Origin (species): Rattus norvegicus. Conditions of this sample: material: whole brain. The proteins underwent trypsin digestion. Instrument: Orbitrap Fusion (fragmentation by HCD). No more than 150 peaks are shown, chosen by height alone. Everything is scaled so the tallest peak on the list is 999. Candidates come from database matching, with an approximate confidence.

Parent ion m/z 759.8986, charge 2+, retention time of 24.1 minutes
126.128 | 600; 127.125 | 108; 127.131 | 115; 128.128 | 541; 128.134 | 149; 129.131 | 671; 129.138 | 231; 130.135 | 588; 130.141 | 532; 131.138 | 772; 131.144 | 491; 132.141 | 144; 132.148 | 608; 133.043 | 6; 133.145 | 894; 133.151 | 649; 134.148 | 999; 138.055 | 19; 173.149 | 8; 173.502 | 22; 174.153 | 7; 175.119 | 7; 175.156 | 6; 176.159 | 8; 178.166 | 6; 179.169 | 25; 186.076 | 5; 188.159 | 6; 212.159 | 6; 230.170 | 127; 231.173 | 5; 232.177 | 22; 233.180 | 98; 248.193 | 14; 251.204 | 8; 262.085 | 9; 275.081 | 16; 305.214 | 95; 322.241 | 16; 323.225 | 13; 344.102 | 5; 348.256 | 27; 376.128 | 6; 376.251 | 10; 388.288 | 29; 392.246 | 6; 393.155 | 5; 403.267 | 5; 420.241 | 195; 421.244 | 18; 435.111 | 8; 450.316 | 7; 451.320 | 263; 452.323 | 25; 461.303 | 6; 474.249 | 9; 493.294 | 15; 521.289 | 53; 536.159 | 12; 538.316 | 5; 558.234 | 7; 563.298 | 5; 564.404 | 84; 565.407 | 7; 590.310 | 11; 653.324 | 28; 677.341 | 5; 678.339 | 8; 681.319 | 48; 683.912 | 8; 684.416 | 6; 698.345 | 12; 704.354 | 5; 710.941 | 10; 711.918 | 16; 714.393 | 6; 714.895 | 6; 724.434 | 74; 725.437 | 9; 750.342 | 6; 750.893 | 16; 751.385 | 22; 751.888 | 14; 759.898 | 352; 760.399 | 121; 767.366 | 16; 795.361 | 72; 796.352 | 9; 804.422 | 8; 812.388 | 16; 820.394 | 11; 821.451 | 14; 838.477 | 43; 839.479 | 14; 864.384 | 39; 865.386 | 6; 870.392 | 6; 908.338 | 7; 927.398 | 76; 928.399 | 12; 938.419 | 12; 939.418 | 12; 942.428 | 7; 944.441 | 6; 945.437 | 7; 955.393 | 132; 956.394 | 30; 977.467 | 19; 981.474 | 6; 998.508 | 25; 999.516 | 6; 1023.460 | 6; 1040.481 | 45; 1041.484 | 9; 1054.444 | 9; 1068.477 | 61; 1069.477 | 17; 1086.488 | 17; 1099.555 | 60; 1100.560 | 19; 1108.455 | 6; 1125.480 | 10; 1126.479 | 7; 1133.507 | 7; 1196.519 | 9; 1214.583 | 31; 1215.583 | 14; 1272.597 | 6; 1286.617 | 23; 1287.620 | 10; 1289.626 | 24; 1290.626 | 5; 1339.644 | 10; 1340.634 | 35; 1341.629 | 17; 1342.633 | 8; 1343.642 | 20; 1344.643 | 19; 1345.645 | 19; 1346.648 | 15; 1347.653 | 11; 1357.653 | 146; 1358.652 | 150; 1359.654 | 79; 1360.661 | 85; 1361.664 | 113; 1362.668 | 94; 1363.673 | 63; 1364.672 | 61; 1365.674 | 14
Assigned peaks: 451.320: y1 +K(tmtpro); 564.404: y2 +I; 724.434: y3 +C(cam); 838.477: y4 +N; 998.508: y5 +C(cam); 1099.555: y6 +T; 420.241: b1 +(tmtpro)-D; 521.289: b2 +T; 681.319: b3 +C(cam); 795.361: b4 +N; 955.393: b5 +C(cam); 1068.477: b6 +I; 821.451: y4-NH3; 981.474: y5-NH3; 392.246: a1; 493.294: a2; 653.324: a3; 767.366: a4; 927.398: a5; 1040.481: a6; 750.893: prec-H2O++; 751.385: prec-NH3++; 759.898: prec++; 262.085: internal TC(cam); 275.081: internal C(cam)N; 376.128: internal TC(cam)N; 435.111: internal C(cam)NC(cam); 536.159: internal TC(cam)NC(cam); 133.043: C(cam) immonium; 305.214: tag ion; 126.128: tag reporter; 127.125: tag reporter; 127.131: tag reporter; 128.128: tag reporter; 128.134: tag reporter; 129.131: tag reporter; 129.138: tag reporter; 130.135: tag reporter; 130.141: tag reporter; 131.138: tag reporter; 131.144: tag reporter; 132.141: tag reporter; 132.148: tag reporter; 133.145: tag reporter; 133.151: tag reporter; 134.148: tag reporter; 421.244: b1 isotope; 452.323: y1 isotope; 565.407: y2 isotope; 725.437: y3 isotope; 751.888: prec-NH3++ isotope; 760.399: prec++ isotope; 839.479: y4 isotope; 928.399: a5 isotope; 956.394: b5 isotope; 999.516: y5 isotope; 1041.484: a6 isotope; 1069.477: b6 isotope; 1100.560: y6 isotope
Possible peptides:
#1 (tmtpro)-DTC(cam)NC(cam)IK(tmtpro) (99%)
Formula: C50[13C]14H109N13[15N]4O20S2; Theoretical neutral mass: 1517.7827 Da; Matched intensity: 84%; Bonds covered: 6 of 6; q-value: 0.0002; Protein match: Adenylate cyclase type 2 (Adcy2, P26769); Protein's organism: Rattus norvegicus; Stretches of unproven order: none